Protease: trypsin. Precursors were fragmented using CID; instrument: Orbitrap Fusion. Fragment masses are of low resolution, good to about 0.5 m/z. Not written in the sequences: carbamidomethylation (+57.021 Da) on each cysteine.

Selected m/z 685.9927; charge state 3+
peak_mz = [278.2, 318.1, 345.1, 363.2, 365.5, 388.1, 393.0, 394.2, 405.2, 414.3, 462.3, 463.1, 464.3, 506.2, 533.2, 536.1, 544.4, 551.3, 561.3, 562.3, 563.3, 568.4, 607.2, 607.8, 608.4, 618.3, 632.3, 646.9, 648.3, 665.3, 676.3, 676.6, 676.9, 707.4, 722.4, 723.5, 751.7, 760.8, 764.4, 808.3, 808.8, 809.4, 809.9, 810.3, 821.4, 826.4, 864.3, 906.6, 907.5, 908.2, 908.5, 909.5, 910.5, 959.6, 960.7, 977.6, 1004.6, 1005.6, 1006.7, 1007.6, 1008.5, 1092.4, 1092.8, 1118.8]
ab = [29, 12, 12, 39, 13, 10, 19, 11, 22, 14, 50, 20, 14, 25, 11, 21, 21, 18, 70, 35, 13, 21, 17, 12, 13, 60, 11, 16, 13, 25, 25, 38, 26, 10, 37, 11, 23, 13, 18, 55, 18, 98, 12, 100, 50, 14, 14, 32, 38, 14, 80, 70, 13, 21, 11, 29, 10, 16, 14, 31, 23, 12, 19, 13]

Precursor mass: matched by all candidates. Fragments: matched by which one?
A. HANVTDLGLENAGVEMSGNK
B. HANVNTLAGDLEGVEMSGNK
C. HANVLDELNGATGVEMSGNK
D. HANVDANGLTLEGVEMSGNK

Candidate A, HANVTDLGLENAGVEMSGNK.

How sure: 0.99
Assignments: 318.1 y3, 388.1 y4-NH3, 405.2 y4, 506.2 b5-NH3, 536.1 y5, 568.4 y11++, 618.3 b12++, 646.9 b13++, 648.3 y6-NH3, 665.3 y6, 760.8 b15++, 764.4 y7, 808.3 b8, 821.4 y8, 826.4 b16++